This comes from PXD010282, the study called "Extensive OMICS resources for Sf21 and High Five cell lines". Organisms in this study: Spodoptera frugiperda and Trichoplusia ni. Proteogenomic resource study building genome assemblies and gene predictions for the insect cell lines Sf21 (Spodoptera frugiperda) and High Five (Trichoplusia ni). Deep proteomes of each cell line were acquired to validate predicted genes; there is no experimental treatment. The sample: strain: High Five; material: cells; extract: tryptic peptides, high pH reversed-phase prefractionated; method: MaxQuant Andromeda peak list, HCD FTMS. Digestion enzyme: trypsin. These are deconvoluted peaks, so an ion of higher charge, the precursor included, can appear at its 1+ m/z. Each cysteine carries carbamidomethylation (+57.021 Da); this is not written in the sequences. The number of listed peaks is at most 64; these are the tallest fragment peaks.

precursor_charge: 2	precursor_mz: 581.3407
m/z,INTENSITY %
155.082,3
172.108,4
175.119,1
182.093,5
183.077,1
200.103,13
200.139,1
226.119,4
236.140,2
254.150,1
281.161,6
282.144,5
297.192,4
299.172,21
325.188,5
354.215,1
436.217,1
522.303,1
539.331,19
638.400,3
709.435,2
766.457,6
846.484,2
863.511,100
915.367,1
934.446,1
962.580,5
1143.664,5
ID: QAVPGAVPAPVR
Probability correct: 99%
Modifications: none; Backbone bonds with an ion: 7 of 11; Taxon: Trichoplusia ni; Observed mass: 1160.667 Da
Assigned peaks:
863.511	y9+
299.172	b3+
539.331	y5+
200.103	b2+
766.457	y8+
281.161	b3-H2O+
962.580	y10+
282.144	b3-NH3+
182.093	b2-H2O+
325.188	int. AVPG
226.119	int. PGA
172.108	a2+
638.400	y6+
155.082	int. PG
846.484	y9-NH3+
709.435	y7+
175.119	y1+
522.303	y5-NH3+
254.150	int. VPG
183.077	b2-NH3+
354.215	y3-NH3+
436.217	b5-NH3+